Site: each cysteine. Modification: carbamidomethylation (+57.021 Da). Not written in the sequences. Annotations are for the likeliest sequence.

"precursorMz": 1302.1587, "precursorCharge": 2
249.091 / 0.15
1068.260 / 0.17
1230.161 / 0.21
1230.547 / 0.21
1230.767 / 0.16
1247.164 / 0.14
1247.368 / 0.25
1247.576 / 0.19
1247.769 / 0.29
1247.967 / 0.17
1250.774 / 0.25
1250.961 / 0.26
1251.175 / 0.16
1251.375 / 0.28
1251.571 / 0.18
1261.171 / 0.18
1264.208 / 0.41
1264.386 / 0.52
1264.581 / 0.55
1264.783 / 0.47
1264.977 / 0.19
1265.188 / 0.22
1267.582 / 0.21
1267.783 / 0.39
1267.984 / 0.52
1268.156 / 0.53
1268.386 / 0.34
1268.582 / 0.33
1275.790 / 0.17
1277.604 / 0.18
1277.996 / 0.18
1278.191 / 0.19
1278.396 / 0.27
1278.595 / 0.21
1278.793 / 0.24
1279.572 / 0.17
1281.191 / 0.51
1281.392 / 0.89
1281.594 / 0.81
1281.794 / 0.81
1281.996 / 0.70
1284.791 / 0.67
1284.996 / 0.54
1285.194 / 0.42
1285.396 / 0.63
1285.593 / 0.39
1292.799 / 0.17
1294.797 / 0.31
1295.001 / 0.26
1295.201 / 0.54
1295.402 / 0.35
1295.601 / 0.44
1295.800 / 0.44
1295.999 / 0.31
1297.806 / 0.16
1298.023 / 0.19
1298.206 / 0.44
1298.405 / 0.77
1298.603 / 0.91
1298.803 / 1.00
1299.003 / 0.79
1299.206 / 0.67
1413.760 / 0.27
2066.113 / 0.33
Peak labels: 1413.760 (y14+) | 2066.113 (y20+) | 249.091 (b2+)
Likeliest peptide: M[+15.9949]TSTTPEIEALAADIGEQIAIDVAK
Match confidence: toss-up, 60%
Alternative assignments: n/a

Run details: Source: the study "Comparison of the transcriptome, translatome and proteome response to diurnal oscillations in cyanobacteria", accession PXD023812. Sample from Synechocystis sp. PCC 6803 substr. GT-I. Experimental condition: strain: PCC 6803 substrain GT-I; material: cells; medium: BG-11; setting: turbidostat photobioreactor, artificial day-night light regime, 7% CO2. The protease here was trypsin. Instrument = Q Exactive HF; fragmentation = HCD.